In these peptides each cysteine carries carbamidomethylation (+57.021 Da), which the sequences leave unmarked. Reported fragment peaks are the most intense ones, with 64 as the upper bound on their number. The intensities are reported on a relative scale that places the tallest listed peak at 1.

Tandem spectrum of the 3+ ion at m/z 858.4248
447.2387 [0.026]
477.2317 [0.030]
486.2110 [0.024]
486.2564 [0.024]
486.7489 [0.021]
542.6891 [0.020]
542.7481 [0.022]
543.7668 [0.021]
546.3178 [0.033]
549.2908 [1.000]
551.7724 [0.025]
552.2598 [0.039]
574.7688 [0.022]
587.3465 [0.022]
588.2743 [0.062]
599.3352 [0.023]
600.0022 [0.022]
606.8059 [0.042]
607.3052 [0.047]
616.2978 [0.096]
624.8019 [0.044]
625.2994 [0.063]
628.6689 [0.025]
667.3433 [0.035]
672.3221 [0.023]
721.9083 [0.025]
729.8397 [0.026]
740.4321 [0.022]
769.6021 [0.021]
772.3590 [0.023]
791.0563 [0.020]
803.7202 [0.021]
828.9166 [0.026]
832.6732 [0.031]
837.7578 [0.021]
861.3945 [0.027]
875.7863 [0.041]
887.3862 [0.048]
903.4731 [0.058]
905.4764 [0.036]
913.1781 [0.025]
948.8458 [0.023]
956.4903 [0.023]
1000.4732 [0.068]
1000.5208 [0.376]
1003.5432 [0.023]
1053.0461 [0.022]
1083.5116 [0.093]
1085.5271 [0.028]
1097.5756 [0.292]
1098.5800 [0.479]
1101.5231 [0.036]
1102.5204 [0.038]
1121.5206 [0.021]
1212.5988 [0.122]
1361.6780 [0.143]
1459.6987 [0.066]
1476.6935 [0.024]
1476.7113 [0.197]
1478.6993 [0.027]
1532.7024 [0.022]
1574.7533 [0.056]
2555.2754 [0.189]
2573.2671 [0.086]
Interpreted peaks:
DLTF internal: 477.2317
b10-NH3^2+: 542.7481
y11^2+: 549.2908
b5: 588.2743
y12^2+: 606.8059
y12^2+ M+1: 607.3052
b11^2+: 624.8019
b11^2+ M+1: 625.2994
b12-H2O^2+: 672.3221
b13-H2O^2+: 729.8397
b7: 772.3590
b8: 887.3862
y9: 903.4731
b9: 1000.4732
y10: 1000.5208
b10-H2O: 1083.5116
y11: 1097.5756
b10: 1101.5231
b10 M+1: 1102.5204
y12: 1212.5988
b12: 1361.6780
b13-NH3: 1459.6987
b13: 1476.6935
prec: 2573.2671
Top hit: WGTKDPSDLTFLDPPPAAAFAEAR
Estimated probability: 90%
Chemical formula: C118H173N29O36 | Calculated mass: 2572.2598 Da | Mass error: -2.8 ppm | Intensity explained: 60% | Cleavages seen: 10 of 23 | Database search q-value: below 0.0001 | Protein: ATP-dependent helicase hrpB (CCNA_01243, A0A0H3C8Z1) | Residues: 377-400 | Organism: Caulobacter vibrioides | Order not fixed by the main ion series: W1-D5, P6-S7, P16-R24

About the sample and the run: The analysed material came from Caulobacter vibrioides NA1000. The study examines how Caulobacter vibrioides delivers copper to its aa3-type and cbb3-type cytochrome c oxidases, including the roles of the FixI ATPase, the PccA chaperone, CtaG and the outer membrane receptor TccA. Label-free proteomics compared whole-cell proteomes of wild type and Cu-trafficking or oxidase mutants, and of cells grown aerobically or microaerobically in PYE medium. Recorded for this sample: strain: NA1000; material: whole cells. Digest: trypsin. Tandem mass spectra were obtained on timsTOF Pro.